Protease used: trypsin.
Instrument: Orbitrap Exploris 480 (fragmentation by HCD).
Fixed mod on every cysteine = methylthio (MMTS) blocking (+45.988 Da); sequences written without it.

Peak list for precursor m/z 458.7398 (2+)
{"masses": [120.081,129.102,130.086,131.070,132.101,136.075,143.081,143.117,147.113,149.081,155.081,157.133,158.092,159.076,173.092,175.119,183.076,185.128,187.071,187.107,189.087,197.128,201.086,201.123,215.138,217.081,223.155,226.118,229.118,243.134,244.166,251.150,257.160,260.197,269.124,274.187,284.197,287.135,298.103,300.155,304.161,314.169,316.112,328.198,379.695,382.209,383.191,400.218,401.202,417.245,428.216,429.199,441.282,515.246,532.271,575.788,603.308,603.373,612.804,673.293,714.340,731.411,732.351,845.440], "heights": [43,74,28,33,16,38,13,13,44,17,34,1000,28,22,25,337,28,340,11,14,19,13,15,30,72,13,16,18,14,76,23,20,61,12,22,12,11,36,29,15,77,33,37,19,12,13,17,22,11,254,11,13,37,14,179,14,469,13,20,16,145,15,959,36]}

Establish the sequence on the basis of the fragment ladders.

Since the precursor at m/z 458.7398 has charge 2+, its neutral mass is 915.465 Da.

Series: y; read from: C-terminus; start: water plus a proton (19.018):
y1 175.119: +156.101 = R
y2 304.161: +129.042 = E
y3 417.245: +113.084 = L/I
y4 532.271: +115.026 = D
y5 603.308: +71.037 = A
y6 732.351: +129.043 = E
y7 845.440: +113.089 = L/I
Going from the last y ion to the whole peptide (MH+): 71.03 = A

b series | from N-terminus | start H+ (1.007):
b2 185.128: +184.121 = a mass that would fit A + L/I
b3 314.169: +129.041 = E

ALEADLER is the matched peptide, and its calculated mass is 915.466 Da. The mass differences alone cannot distinguish L from I.

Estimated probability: 0.99
Interpreted peaks: 157.133 = a2, 158.092 = y1-NH3, 159.076 = int(AD-CO), 173.092 = int(EA-CO), 175.119 = y1, 183.076 = int(EA-H2O), 185.128 = b2, 187.071 = int(AD), 201.086 = int(EA), 201.123 = int(DL-CO), 215.138 = int(LE-CO), 229.118 = int(DL), 243.134 = int(LE), 287.135 = y2-NH3, 298.103 = int(EAD-H2O), 300.155 = int(ADL), 304.161 = y2, 314.169 = b3, 316.112 = int(EAD), 400.218 = y3-NH3, 417.245 = y3, 429.199 = int(LEAD), 515.246 = y4-NH3, 532.271 = y4, 603.308 = y5, 714.340 = y6-H2O, 732.351 = y6, 845.440 = y7